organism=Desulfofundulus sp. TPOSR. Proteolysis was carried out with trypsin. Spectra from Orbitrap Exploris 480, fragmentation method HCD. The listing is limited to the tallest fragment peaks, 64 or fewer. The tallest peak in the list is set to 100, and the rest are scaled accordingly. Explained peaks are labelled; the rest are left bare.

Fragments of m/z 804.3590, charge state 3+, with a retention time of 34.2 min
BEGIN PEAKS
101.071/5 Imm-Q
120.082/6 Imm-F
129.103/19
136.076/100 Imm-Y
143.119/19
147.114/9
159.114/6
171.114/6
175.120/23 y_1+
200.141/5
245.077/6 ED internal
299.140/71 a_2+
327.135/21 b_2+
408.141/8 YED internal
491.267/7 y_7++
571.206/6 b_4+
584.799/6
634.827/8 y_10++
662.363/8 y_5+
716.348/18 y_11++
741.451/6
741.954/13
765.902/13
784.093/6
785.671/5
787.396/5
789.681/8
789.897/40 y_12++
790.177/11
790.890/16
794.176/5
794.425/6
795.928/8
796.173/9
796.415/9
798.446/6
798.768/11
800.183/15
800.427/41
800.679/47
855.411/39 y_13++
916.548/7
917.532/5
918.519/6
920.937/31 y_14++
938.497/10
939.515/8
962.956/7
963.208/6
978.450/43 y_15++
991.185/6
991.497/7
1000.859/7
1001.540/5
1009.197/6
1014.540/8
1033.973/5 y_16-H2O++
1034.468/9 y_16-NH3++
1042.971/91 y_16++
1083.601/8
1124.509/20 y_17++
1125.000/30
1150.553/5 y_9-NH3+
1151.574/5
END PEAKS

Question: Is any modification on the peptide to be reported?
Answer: None.

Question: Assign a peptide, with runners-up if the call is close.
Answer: YYEDMMFYTGEYRPYQVR
Reliability: very strong